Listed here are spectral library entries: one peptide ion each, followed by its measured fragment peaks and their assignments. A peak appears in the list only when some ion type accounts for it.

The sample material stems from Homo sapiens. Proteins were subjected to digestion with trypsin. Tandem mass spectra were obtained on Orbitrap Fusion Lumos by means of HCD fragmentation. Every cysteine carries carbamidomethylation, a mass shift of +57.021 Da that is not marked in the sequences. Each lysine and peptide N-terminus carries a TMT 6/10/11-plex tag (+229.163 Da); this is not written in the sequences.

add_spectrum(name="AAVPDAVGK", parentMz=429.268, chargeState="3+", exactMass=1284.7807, mass_to_charge=[185.093,213.087,230.171,273.213,284.125,301.208,344.252,372.245,376.277,415.287,433.298,443.319,471.314,532.367,603.404,683.393,718.432,726.436,754.429], i=[33,156,555,144,60,401,69,476,151,22,999,131,730,137,61,584,44,31,154], label=["int. PD-CO","int. PD","tag ion","a1","int. PDA","b1","a2","b2","y1","y2-H2O","y2","a3","b3","y3","y4","b5","y5","a6","b6"])
Certainty: 0.99

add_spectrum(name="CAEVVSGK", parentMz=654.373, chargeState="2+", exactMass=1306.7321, mass_to_charge=[230.169,362.206,376.275,390.201,433.240,433.297,461.238,520.329,562.282,590.280,619.397,661.354,689.349,718.466,760.422,788.417,847.510,875.450,918.543,932.468], i=[999,235,145,504,113,294,217,676,120,942,498,125,777,336,53,459,198,160,412,72], label=["tag ion","a1","y1","b1","a2","y2","b2","y3","a3","b3","y4","a4","b4","y5","a5","b5","y6","b6","y7","b7"])
Certainty: 0.99

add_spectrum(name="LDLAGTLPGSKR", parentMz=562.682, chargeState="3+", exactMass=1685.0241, mass_to_charge=[175.119,230.170,315.260,343.255,378.732,387.246,443.787,458.281,522.823,556.679,558.341,571.365,614.883,642.403,659.404,672.397,699.424,772.477,773.483,782.463,800.471,886.562,895.538,913.550,1044.636,1115.663], i=[489,999,159,237,403,652,147,742,144,404,238,419,901,311,139,545,515,252,945,354,790,85,125,287,235,199], label=["y1","tag ion","a1","b1","y5-NH3++","y5++","y6++","b2","y8++","p-H2O+++","y9++","b3","y10++","b4","y4-NH3","y11++","b5","a6","y5","b6-H2O","b6","y6","b7-H2O","b7","y8","y9"])
Certainty: 0.99

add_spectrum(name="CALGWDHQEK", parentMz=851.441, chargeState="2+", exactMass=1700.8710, mass_to_charge=[110.071,230.169,376.275,461.236,574.320,631.346,633.364,770.443], i=[114,999,430,327,239,207,232,301], label=["immonium H","tag ion","y1","b2","b3","b4","y3","y4"])
Certainty: 0.99

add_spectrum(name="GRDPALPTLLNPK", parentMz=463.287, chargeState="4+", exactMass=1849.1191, mass_to_charge=[171.112,181.097,199.108,228.135,230.170,237.168,279.663,363.709,376.276,420.251,468.777,473.329,510.297,519.301,541.295,558.321,566.838,570.346,575.844,587.372,632.386,689.413,709.385,726.413,811.498,822.470,839.493,1009.604,1019.583,1037.592,1122.679,1150.673], i=[39,33,28,42,348,295,61,41,548,261,151,999,465,804,31,78,149,42,592,125,140,26,39,29,74,62,144,37,50,115,32,36], label=["int. PT-CO","int. PT-H2O","int. PT","int. LN","tag ion","y2++","b3++","b5++","y1","b6++","b7++","y2","b8-H2O++","b8++","b3-NH3","b3","b9-H2O++","y3-NH3","b9++","y3","b10++","b11++","b5-NH3","b5","a6","b6-NH3","b6","a8","b8-H2O","b8","a9","b9"])
Certainty: 0.99